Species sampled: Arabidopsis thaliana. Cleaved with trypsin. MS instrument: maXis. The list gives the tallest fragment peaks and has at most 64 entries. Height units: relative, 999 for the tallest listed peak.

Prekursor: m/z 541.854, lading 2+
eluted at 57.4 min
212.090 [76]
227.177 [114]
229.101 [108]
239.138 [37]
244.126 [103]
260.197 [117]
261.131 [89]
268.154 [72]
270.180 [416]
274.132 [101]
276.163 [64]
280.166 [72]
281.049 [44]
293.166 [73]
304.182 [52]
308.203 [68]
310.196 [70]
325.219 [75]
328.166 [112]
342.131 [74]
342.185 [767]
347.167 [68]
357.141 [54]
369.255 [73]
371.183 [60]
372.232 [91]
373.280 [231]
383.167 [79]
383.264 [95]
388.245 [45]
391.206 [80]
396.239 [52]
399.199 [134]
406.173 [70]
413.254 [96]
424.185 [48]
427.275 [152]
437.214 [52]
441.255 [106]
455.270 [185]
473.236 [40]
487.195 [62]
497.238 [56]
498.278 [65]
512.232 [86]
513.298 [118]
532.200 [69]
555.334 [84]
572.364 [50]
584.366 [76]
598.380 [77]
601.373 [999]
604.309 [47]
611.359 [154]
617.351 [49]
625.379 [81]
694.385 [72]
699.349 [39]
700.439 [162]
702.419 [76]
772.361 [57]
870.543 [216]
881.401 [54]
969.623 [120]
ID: LVGLVPMLIK
How sure: confident
Next best: none
PTMs: none
Molecular formula: C52H95N11O11S
Theoretical neutral mass: 1081.6933 Da
Matched intensity: 46%
Cleavages seen: 7 of 9
Neutral mass: 1081.693 Da
Order not shown by the fragments: P6-M7, I9-K10
Annotated peaks: 260.20: y2, 373.28: y3, 601.37: y5, 700.44: y6, 870.54: y8, 969.62: y9, 270.18: b3, 383.26: b4, 328.17: int. VPM, 342.19: int. PML, 455.27: int. PMLI